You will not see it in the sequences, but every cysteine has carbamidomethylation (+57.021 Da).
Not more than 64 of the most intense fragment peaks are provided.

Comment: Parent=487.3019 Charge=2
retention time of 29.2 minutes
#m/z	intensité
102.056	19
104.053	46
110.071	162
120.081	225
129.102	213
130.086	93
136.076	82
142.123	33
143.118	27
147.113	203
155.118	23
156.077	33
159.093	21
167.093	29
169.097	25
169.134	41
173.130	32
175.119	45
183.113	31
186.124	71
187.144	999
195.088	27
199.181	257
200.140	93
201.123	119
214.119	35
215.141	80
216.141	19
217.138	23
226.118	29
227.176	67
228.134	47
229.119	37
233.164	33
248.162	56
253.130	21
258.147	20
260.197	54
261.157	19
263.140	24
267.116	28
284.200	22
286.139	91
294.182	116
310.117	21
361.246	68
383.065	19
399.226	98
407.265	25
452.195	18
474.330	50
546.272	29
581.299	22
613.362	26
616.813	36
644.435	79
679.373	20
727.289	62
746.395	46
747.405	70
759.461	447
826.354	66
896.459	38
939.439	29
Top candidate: TIDGIILTK (confidence 0.99)
Modifications: none
Molecular formula: C44H80N10O14
Monoisotopic mass: 972.5855 Da
Precursor mass error: +3.8 ppm
Matched intensity: 60%
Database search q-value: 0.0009
Precursor neutral mass: 972.589 Da
Stretches of unproven order: T1-I2, G4-I5
Peak identities: y_1 +K = 147.113 | y_2 +T = 248.162 | y_3 +L = 361.246 | y_4 +I = 474.330 | y_6 +GI = 644.435 | y_7 +D = 759.461 | b_2 +TI = 215.141 | b_6 = 613.362 | y_1-H2O = 129.102 | y_1-NH3 = 130.086 | a_2 = 187.144 | internal II-CO = 199.181 | internal ID-CO = 201.123 | internal II = 227.176 | internal ID = 229.119 | internal GII = 284.200 | internal IDG = 286.139 | internal IDGI = 399.226

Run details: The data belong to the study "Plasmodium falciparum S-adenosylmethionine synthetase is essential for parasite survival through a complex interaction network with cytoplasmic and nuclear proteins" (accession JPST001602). Experimental condition: organism: Plasmodium falciparum; strain: NF54; extract: streptavidin pull-down of biotinylated proteins; method: nanoLC-MS/MS Orbitrap Exploris 480 DDA positive mode. Cleaved with trypsin. The peptide ions were fragmented by HCD.